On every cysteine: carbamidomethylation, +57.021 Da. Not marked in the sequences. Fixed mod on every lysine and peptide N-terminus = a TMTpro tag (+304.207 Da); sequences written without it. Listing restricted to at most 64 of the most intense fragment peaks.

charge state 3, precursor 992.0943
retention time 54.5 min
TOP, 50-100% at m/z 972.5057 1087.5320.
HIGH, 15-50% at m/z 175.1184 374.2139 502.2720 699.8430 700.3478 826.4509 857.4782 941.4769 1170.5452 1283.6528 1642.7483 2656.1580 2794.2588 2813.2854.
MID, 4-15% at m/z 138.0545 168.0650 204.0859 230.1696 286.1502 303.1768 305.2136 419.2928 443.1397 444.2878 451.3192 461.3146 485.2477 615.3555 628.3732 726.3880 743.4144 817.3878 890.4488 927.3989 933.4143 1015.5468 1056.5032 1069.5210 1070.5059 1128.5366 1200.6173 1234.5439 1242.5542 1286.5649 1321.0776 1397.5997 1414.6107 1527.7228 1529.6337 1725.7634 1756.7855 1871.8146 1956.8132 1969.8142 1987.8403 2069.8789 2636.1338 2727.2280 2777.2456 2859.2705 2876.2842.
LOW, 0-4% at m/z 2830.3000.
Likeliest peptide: RPSPDDDLT(+79.97)DEDNDDM(+15.99)QLQAQR, probability 0.99
Modifications: phosphorylation on T9 and oxidation on M16
Precursor mass error: -0.3 ppm
Matched intensity: 65%
Bonds covered: 13 of 21
Protein match: E3 ubiquitin-protein ligase NEDD4 (Nedd4, P46935)
Protein positions: 279-300
Residues the ladder does not order: P2-D5, T9-D12, N13-D15
Assignments: 1087.5320 -> b7 | 972.5057 -> b6 | 857.4782 -> b5 | 826.4509 -> y7-CH4SO | 700.3478 -> b10-H3PO4++ 13C | 941.4769 -> y8-CH4SO | 1283.6528 -> b9-H3PO4 | 699.8430 -> b10-H3PO4++ | 1170.5452 -> y10-CH4SO | 374.2139 -> y3 | 502.2720 -> y4 | 175.1184 -> y1 | 1642.7483 -> b12-H3PO4 | 1414.6107 -> y12-CH4SO | 615.3555 -> y5 | 1200.6173 -> b8 | 1871.8146 -> b14-H3PO4 | 461.3146 -> b1 | 743.4144 -> y6 | 628.3732 -> b3-NH3 | 1056.5032 -> y9-CH4SO | 303.1768 -> y2 | 1529.6337 -> y13-CH4SO | 726.3880 -> y6-NH3 | 1527.7228 -> b11-H3PO4 | 890.4488 -> y7 | 1756.7855 -> b13-H3PO4 | 1069.5210 -> b7-H2O | 1234.5439 -> y10 | 443.1397 -> internal PDDD | 485.2477 -> y4-NH3 | 1070.5059 -> b7-NH3 | 305.2136 -> intact tag | 286.1502 -> y2-NH3

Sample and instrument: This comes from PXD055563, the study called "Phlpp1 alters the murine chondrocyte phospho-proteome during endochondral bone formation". The origin of the sample is Mus musculus. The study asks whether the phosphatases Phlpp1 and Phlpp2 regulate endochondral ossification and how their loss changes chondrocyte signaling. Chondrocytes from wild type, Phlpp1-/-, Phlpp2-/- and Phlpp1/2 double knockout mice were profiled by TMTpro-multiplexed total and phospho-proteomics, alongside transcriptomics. Sample conditions: material: chondrocytes; extract: phosphopeptide enriched (Fe-NTA); fraction: 11. Proteins were subjected to digestion with trypsin. Recorded on Orbitrap Fusion Lumos.